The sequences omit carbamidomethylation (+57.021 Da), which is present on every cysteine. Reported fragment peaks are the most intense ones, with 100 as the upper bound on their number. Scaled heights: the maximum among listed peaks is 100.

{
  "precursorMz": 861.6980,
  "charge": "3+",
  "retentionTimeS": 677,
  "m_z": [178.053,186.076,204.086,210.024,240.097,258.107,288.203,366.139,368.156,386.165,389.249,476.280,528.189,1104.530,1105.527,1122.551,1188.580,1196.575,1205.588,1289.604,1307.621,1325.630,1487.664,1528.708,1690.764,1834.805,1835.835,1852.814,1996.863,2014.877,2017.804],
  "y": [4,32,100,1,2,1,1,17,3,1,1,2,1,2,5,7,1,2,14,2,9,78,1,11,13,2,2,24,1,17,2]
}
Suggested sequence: EQQFN[+1460.5288]STIR
P(correct): 0.90
Calculated mass: 2582.0753 Da; Precursor mass error: -1.2 ppm; Matched intensity: 87%; Observed mass: 2582.072 Da
Assignments: y2 at 288.203; y3 at 389.249; y4 at 476.280; b2 at 258.107; b3 at 386.165; b2-H2O at 240.097; b3-H2O at 368.156; ox HexNAc-H2O at 186.076; ox HexNAc at 204.086; ox HexHexNAc at 366.139; ox Hex2HexNAc at 528.189; Y0 at 1122.551; Y1 at 1325.630; Y2 at 1528.708; Y3 at 1690.764; Y4 at 1852.814; Y5 at 2014.877

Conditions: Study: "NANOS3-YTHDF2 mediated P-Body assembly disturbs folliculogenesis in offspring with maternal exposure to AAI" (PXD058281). organism=Mus musculus. Experimental condition: extract: DDX6 immunoprecipitation. The peptides come from proteins digested with trypsin. Fragmentation: HCD; instrument: Q Exactive HF.